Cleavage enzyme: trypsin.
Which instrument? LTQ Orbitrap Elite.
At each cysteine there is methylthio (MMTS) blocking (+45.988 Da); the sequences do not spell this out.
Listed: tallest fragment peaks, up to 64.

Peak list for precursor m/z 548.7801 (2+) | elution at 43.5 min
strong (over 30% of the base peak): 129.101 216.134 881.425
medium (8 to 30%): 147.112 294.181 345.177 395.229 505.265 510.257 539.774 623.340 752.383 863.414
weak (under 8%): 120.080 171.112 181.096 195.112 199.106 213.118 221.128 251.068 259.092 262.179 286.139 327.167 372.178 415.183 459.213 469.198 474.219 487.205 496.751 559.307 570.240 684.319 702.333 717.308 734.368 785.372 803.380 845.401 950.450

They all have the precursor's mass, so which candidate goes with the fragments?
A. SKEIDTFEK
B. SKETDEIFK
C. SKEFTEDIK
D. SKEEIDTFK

Candidate D, SKEEIDTFK.

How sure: 0.99
Fragment matches:
  147.112 y1
  294.181 y2
  395.229 y3
  510.257 y4
  623.340 y5
  752.383 y6
  881.425 y7
  505.265 y8^2
  216.134 b2
  345.177 b3
  474.219 b4
  702.333 b6
  803.380 b7
  950.450 b8
  129.101 y1-18
  734.368 y6-18
  863.414 y7-18
  496.751 y8-17^2
  199.106 b2-17
  327.167 b3-18
  684.319 b6-18
  785.372 b7-18
  539.774 prec-18^2
  259.092 internal EE
  372.178 internal EEI
  487.205 internal EEID
  120.080 imm. F